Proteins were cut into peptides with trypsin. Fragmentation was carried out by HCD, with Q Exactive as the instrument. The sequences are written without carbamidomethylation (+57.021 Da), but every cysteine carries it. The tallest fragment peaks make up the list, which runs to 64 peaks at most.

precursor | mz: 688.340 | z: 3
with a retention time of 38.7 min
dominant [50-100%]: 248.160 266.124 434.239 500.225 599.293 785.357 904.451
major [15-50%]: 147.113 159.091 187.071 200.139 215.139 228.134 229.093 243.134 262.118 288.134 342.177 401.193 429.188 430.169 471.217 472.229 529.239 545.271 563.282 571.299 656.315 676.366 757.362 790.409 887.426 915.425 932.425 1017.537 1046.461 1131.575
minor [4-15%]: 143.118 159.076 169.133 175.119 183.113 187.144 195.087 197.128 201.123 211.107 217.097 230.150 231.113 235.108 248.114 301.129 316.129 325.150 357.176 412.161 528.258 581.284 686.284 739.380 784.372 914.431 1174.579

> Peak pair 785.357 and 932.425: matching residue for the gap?
With a residue mass of 147.068, phenylalanine (F) matches the gap of 147.068.

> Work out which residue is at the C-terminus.
Lysine [K].

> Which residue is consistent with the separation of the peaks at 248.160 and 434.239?
The step is 186.079; tryptophan (W) has residue mass 186.079 and matches it.

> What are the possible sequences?
AGHYAVGQ[Deamidated]FNINNLEWTK [secure]

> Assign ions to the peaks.
m/z 147.113: y(1)+
m/z 248.160: y(2)+
m/z 434.239: y(3)+
m/z 563.282: y(4)+
m/z 676.366: y(5)+
m/z 790.409: y(6)+
m/z 904.451: y(7)+
m/z 1017.537: y(8)+
m/z 1131.575: y(9)+
m/z 266.124: b(3)+
m/z 429.188: b(4)+
m/z 500.225: b(5)+
m/z 599.293: b(6)+
m/z 656.315: b(7)+
m/z 785.357: b(8)+
m/z 932.425: b(9)+
m/z 1046.461: b(10)+
m/z 230.150: y(2)-H2O+
m/z 545.271: y(4)-H2O+
m/z 887.426: y(7)-NH3+
m/z 248.114: b(3)-H2O+
m/z 581.284: b(6)-H2O+
m/z 401.193: a(4)+
m/z 472.229: a(5)+
m/z 571.299: a(6)+
m/z 757.362: a(8)+
m/z 159.076: int. GQ[Deamidated]-CO
m/z 187.071: int. GQ[Deamidated]
m/z 195.087: int. GH
m/z 200.139: int. NI-CO
m/z 215.139: int. LE-CO
m/z 228.134: int. NI
m/z 229.093: int. NN
m/z 235.108: int. YA
m/z 243.134: int. LE
m/z 262.118: int. FN
m/z 288.134: int. WT
m/z 301.129: int. HY
m/z 316.129: int. EW
m/z 342.177: int. NIN
m/z 357.176: int. NLE
m/z 471.217: int. NNLE
m/z 159.091: imm W